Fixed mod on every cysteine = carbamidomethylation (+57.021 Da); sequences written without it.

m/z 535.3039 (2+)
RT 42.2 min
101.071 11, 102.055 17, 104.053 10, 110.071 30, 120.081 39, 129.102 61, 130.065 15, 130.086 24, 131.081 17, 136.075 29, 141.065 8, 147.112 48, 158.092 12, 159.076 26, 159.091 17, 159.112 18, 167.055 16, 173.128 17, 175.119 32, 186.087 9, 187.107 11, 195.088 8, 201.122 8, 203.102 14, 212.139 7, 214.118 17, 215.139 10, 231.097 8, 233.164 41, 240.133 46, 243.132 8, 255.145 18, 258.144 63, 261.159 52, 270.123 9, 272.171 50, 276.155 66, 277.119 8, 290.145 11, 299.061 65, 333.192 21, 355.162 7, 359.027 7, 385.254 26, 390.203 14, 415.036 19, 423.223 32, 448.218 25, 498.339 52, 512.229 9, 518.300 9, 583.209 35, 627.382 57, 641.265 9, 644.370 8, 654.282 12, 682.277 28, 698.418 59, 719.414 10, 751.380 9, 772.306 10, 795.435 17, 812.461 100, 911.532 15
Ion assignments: y1 (175.119), y2 (272.171), y3 (385.254), y4 (498.339), y5 (627.382), y6 (698.418), y7 (812.461), y8 (911.532), b2 (159.076), b3 (258.144), y1-NH3 (158.092), y2-NH3 (255.145), y7-NH3 (795.435), b2-H2O (141.065), b3-H2O (240.133), b4-NH3 (355.162), a2 (131.081), imm. E (102.055)
Proposed peptide: ASVNAELLPR (prob. 0.99)
PTMs: none
Calculated monoisotopic mass: 1068.5928 Da
Protein match: MYCBP-associated protein (MYCBPAP, Q8TBZ2)
Protein positions: 681-690
Precursor neutral mass: 1068.593 Da
Residues the ladder does not order: A1-S2

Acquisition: Organism of origin: Homo sapiens. Conditions of this sample: material: ejaculated spermatozoa. The peptides result from digestion with trypsin. For these spectra the fragmentation method was HCD.